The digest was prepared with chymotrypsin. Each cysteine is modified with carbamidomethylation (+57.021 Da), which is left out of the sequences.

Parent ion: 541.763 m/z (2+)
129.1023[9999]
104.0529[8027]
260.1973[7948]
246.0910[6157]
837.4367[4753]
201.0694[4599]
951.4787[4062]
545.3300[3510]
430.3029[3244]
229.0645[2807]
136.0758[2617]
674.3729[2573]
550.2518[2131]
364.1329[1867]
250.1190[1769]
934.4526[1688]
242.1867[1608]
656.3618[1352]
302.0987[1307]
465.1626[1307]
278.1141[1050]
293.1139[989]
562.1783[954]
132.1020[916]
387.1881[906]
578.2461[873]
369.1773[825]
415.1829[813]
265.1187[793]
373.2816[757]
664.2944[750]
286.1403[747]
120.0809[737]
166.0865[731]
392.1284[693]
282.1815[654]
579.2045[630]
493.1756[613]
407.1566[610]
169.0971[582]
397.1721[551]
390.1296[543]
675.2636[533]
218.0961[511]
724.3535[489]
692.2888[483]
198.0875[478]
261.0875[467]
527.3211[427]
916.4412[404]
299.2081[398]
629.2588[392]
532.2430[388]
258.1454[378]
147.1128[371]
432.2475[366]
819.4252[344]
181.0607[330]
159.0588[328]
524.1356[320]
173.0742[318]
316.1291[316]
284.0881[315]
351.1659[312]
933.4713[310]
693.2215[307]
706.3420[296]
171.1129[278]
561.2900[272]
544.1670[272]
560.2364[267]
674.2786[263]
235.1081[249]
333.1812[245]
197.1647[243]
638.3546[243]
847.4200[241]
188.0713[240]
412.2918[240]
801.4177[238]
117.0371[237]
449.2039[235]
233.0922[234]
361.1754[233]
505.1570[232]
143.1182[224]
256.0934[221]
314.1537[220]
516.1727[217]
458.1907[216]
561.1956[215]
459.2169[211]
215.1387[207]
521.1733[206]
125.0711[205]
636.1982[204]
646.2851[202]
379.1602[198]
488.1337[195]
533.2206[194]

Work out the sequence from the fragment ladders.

For precursor m/z 541.763 and charge 2+: neutral mass 1081.511 Da.

Start at 19.018 (water plus a proton) and follow the y series from the C-terminus:
y1 132.1020: +113.0842 = L/I
y2 260.1973: +128.0953 = K
y3 373.2816: +113.0843 = L/I
y4 430.3029: +57.0213 = G
y5 545.3300: +115.0271 = D
y6 674.3729: +129.0429 = E
y7 837.4367: +163.0638 = Y
y8 951.4787: +114.0420 = N
Subtract the last y ion from the whole peptide (MH+): 131.04 = M

Peptide: MNYEDGLKL | calculated mass: 1081.511 Da. The ladders do not distinguish L from I.

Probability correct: 99%
Fragment annotation:
132.1020  y1
260.1973  y2
373.2816  y3
430.3029  y4
545.3300  y5
674.3729  y6
837.4367  y7
951.4787  y8
246.0910  b2
242.1867  y2-H2O
412.2918  y4-H2O
527.3211  y5-H2O
656.3618  y6-H2O
819.4252  y7-H2O
933.4713  y8-H2O
934.4526  y8-NH3
229.0645  b2-NH3
392.1284  b3-NH3
521.1733  b4-NH3
636.1982  b5-NH3
693.2215  b6-NH3
218.0961  a2
143.1182  int GL-CO
171.1129  int GL
250.1190  int NY-CO
265.1187  int YE-CO
278.1141  int NY
284.0881  int EDG-H2O
286.1403  int DGL
293.1139  int YE
299.2081  int GLK
302.0987  int EDG
407.1566  int NYE
415.1829  int EDGL
465.1626  int YEDG
104.0529  immonium M
136.0758  immonium Y